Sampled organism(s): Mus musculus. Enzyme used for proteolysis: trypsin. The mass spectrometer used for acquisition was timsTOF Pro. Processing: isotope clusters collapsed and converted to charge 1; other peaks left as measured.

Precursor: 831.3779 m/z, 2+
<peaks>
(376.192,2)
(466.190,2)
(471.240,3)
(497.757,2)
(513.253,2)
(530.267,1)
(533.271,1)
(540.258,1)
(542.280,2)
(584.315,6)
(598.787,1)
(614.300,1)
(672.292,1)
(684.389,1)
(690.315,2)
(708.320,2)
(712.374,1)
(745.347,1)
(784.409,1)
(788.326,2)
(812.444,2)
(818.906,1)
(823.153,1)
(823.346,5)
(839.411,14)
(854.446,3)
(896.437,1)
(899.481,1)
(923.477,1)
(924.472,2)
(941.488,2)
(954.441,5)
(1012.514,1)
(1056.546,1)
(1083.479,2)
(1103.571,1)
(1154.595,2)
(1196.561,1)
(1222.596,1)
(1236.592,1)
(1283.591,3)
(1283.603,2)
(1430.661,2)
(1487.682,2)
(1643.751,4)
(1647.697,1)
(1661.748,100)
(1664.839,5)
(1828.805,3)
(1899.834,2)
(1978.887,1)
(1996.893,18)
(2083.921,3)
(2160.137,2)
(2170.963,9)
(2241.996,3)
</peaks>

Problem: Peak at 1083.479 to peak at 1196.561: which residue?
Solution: A residue mass of 113.084, that of leucine or isoleucine (L/I), matches the observed gap of 113.082.

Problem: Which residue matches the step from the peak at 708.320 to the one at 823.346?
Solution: They sit 115.026 apart, and that matches aspartate (D) (residue mass 115.027).

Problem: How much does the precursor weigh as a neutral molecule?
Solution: Subtract 1.00728 from the m/z and multiply the result by 2: 1660.741 Da.

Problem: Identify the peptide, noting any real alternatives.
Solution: SSGFSLEDPQTHSNR (almost certain, 99%)

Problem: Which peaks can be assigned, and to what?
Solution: 1661.748 parent+, 839.411 y7+, 823.346 b8+, 954.441 y8+, 708.320 b7+, 1430.661 y12+, 513.253 y4+, 1487.682 y13+, 690.315 b7-H2O+, 466.190 b5+, 376.192 y3+, 1283.603 y11+, 1083.479 y9+, 598.787 y10++, 1196.561 y10+, 614.300 y5+